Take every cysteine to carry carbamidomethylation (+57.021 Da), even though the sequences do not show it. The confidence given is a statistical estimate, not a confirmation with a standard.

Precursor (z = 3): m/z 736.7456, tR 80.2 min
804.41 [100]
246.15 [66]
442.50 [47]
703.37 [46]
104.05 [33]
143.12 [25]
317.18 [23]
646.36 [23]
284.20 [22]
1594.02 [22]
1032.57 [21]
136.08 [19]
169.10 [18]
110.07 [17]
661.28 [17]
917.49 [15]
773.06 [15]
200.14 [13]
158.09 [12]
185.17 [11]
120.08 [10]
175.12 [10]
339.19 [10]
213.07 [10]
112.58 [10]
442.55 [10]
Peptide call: GLIVEPALDGVINITGGLETAR
Match confidence: 0.90
Modified residues: none
Formula: C97H166N26O32
Share of listed intensity explained: 54%
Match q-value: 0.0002
Residues whose order the peaks leave open: G1-I3, V4-N13, G17-T20
Peak assignments:
804.41 [100] y8
246.15 [66] y2
442.50 [47] n/a
703.37 [46] y7
104.05 [33] n/a
143.12 [25] a2
317.18 [23] n/a
646.36 [23] y6
284.20 [22] b3
1594.02 [22] n/a
1032.57 [21] n/a
136.08 [19] n/a
169.10 [18] internal PA
110.07 [17] n/a
661.28 [17] n/a
917.49 [15] y9
773.06 [15] n/a
200.14 [13] n/a
158.09 [12] y1-NH3
185.17 [11] n/a
120.08 [10] n/a
175.12 [10] y1
339.19 [10] n/a
213.07 [10] n/a
112.58 [10] n/a
442.55 [10] n/a

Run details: Sample conditions: material: cell pellet. The peptides result from digestion with trypsin. Spectra from Q Exactive.